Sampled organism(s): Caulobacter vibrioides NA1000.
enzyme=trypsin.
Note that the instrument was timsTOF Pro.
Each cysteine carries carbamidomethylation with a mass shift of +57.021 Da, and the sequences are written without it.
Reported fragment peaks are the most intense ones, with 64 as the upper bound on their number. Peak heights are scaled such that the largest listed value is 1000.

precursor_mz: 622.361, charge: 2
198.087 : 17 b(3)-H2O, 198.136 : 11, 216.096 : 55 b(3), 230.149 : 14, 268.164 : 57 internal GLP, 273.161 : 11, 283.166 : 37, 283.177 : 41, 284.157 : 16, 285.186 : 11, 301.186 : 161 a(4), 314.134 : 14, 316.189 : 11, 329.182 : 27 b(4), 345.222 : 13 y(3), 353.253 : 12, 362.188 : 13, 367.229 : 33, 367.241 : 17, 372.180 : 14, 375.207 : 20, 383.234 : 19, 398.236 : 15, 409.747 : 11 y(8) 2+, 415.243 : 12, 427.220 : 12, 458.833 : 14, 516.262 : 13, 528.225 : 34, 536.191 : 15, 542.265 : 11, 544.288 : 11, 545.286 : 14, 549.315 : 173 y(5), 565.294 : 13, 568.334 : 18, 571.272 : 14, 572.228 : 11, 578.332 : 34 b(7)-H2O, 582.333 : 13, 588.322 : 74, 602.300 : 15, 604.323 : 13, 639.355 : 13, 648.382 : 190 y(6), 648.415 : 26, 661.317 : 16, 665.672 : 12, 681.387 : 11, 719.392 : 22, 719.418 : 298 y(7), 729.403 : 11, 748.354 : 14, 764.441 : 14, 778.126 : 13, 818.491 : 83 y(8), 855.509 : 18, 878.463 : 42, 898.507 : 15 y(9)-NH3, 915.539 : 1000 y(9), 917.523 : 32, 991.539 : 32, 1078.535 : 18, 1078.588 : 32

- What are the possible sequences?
  ASGLPVAVGFGIR [secure, 99%]